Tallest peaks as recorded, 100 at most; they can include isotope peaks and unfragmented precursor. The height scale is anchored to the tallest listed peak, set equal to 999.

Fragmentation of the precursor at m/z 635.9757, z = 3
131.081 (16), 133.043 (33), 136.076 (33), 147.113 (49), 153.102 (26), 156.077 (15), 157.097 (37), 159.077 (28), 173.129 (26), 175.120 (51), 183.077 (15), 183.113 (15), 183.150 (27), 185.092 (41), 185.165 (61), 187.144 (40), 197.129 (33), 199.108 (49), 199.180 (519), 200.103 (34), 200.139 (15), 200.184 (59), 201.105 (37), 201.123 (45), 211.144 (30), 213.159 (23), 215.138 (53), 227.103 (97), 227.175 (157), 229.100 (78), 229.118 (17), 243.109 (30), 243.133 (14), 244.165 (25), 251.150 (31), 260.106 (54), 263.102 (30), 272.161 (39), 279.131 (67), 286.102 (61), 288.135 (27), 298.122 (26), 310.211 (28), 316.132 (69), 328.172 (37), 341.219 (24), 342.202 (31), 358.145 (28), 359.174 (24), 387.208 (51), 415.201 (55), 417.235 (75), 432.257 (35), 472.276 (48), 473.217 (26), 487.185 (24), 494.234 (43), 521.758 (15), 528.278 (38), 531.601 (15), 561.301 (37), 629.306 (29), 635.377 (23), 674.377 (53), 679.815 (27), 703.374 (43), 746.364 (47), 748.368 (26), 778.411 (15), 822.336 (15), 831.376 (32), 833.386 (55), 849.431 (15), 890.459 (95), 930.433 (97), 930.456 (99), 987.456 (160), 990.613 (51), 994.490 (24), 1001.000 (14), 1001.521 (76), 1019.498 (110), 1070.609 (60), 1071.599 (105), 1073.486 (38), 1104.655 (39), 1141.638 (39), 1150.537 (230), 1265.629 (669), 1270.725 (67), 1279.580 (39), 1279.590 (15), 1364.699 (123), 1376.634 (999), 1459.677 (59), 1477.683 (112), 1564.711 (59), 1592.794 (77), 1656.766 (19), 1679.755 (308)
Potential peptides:
  LIDSTPEMESEIEKER | 99%
Modifications: none
Calculated monoisotopic mass: 1904.9037 Da
Intensity explained: 48%
Cleavages seen: 12 of 15
Neutral mass: 1904.905 Da
Order not shown by the fragments: S10-E11, K14-E15
Fragment matches: y11 1376.634 | a2 199.180 | y14 1679.755 | y9 1150.537 | b2 227.175 | y12 1477.683 | y8 1019.498 | internal PE 227.103 | y7 890.459 | a2 iso1 200.184 | y12-H2O 1459.677 | y13 1564.711 | internal EI-CO 215.138 | y5 674.377 | y1 175.120 | internal TP 199.108 | internal ID-CO 201.123 | y10 1279.580 | y4 561.301 | y3 432.257 | y14-H2O 2+ 831.376 | b3 342.202 | internal PEM 358.145 | y11-H2O 2+ 679.815 | internal PEME 487.185 | internal ID 229.118 | internal EI 243.133

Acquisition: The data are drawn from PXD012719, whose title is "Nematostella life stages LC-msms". Taxon: Nematostella vectensis. For digestion, trypsin was used. Measured on Q Exactive. The software merged each recognised isotope cluster into one peak at charge 1.